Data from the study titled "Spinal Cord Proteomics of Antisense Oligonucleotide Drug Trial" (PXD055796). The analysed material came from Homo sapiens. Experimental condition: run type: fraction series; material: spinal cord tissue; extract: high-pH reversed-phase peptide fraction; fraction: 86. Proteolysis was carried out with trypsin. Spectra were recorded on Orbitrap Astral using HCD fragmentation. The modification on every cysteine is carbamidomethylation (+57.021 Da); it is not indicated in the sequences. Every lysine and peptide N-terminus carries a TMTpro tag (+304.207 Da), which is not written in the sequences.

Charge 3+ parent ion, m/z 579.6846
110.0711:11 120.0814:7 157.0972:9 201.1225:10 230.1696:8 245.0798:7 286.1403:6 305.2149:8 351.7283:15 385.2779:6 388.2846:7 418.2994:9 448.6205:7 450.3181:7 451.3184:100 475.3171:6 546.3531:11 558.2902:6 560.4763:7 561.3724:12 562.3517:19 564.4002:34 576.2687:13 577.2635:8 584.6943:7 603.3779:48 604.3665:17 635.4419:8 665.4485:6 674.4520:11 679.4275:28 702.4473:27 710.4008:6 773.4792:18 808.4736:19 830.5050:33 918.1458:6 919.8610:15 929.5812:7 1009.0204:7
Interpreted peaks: 451.3184: y1 +K, 564.4002: y2 +I, 679.4275: y3 +D, 808.4736: y4 +E, 418.2994: b1 +L, 475.3171: b2 +G, 546.3531: b3 +A, 603.3779: b4 +G, 702.4473: b5 +V, 773.4792: b6 +A, 830.5050: b7 +G, 929.5812: b8 +V, 674.4520: a5, 157.0972: GV internal, 286.1403: GVE internal, 305.2149: tag ion
Putative IDs:
- LGAGVAGVEDIK: 99%
Molecular formula: C65[13C]14H135N15[15N]4O23; Calculated monoisotopic mass: 1736.0329 Da; Precursor error: -0.6 ppm; Bond coverage: 11 of 11; From protein: Ribosomal protein S6 kinase delta-1 (RPS6KC1, Q96S38); Order taken from the database: none